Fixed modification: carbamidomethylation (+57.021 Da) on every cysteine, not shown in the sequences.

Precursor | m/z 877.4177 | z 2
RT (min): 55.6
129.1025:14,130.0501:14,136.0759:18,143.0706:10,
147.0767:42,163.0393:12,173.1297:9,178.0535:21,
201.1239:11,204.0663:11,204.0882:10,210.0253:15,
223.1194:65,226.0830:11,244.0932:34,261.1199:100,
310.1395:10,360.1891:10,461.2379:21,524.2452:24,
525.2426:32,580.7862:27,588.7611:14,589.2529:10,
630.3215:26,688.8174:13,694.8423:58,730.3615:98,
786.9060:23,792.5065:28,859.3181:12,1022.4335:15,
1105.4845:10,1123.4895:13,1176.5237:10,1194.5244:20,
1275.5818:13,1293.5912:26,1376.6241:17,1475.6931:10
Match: GGGYGGASGMGGITAVTVNQ
Certainty: strong, 90%
PTMs: none
Elemental formula: C72H116N22O27S
Theoretical neutral mass: 1752.8101 Da
Bond coverage: 7 of 19
Precursor neutral mass: 1752.821 Da
Residues whose order the peaks leave open: G1-I13
Assigned peaks: 130.0501: y1-NH3 | 136.0759: immonium Y | 147.0767: y1 | 244.0932: y2-NH3 | 261.1199: y2 | 360.1891: y3 | 461.2379: y4 | 1022.4335: b13 | 1105.4845: b14-H2O | 1123.4895: b14 | 1176.5237: b15-H2O | 1194.5244: b15 | 1275.5818: b16-H2O | 1293.5912: b16 | 1376.6241: b17-H2O | 1475.6931: b18-H2O

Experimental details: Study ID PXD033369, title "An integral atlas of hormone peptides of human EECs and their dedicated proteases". Species of origin: Homo sapiens. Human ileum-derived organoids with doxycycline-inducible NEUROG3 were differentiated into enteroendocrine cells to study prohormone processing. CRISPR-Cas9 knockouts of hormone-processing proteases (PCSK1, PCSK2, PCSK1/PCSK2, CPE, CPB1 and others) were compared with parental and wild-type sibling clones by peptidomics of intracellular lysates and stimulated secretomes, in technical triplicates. Conditions of this sample: genotype: CPE knockout. Protease digestion: not performed. Instrument = Orbitrap Exploris 480.